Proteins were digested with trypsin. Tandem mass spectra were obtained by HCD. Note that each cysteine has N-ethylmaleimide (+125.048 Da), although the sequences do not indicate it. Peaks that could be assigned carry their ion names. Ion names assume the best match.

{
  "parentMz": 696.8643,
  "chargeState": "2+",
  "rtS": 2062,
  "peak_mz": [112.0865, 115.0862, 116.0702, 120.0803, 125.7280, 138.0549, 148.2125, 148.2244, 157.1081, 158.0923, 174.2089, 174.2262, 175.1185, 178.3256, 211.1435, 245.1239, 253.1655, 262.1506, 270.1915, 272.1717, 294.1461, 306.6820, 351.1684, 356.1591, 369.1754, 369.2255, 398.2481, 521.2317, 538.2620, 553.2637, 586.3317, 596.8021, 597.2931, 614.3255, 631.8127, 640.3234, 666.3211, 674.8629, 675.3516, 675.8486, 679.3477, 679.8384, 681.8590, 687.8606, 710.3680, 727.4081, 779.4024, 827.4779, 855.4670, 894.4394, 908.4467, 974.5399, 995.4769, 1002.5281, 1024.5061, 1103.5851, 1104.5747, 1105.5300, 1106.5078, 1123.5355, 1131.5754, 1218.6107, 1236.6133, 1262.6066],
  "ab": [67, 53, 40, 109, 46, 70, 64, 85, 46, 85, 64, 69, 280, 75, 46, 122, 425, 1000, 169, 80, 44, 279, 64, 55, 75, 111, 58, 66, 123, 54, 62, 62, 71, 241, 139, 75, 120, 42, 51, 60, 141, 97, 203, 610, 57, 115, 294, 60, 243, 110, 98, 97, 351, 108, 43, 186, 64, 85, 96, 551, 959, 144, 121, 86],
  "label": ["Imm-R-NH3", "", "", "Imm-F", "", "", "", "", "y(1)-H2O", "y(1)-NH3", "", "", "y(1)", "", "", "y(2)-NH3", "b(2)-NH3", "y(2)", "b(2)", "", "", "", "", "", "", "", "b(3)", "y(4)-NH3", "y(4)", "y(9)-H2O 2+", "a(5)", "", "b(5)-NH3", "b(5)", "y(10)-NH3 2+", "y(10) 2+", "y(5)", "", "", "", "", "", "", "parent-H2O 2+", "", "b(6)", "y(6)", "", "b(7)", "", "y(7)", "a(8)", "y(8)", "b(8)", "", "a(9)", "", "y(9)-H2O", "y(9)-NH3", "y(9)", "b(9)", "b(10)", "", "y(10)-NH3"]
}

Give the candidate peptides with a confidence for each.
LRQSELQFESR
Confidence in the match: 99%

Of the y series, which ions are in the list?
y1, y2, y4, y5, y6, y7, y8, y9 and y10.